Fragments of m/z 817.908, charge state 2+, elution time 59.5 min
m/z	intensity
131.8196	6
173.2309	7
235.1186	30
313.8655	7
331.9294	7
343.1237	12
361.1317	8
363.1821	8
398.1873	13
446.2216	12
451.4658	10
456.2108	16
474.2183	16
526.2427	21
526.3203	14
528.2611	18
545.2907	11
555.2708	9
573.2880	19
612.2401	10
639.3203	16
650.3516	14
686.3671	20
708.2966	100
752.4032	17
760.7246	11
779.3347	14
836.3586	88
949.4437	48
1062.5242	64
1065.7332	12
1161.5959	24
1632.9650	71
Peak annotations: 708.30: y5, 779.33: y6, 836.36: y7, 949.44: y8, 1062.52: y9, 1161.60: y10, 361.13: b4, 474.22: b5, 573.29: b6, 686.37: b7, 343.12: b4-18, 456.21: b5-18, 555.27: b6-18, 446.22: a5, 545.29: a6, 235.12: internal PH
Call: GSTDLVLIGAPHYYE (0.99)
Molecular formula: C75H111N17O24
Matched intensity: 65%
Backbone bonds with an ion: 7 of 14
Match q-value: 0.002
Measured neutral mass: 1633.801 Da
Residues whose order the peaks leave open: G1-D4, P11-E15

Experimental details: The sample was taken from Homo sapiens. Cryomilled cell lysis, HLA-I immunoaffinity purification with W6/32, acid elution, RP-HPLC fractionation pooled into 9 pools, iRT peptides spiked; DDA LC-MS/MS on Q Exactive Plus. Sample details: strain: C1R.B*07:02; material: B-lymphoblastoid cells; genotype: transfected with HLA-B*07:02; treatment: uninfected; extract: HLA class I peptides immunopurified with W6/32 antibody; fraction: pool 4. The samples were not digested with a protease.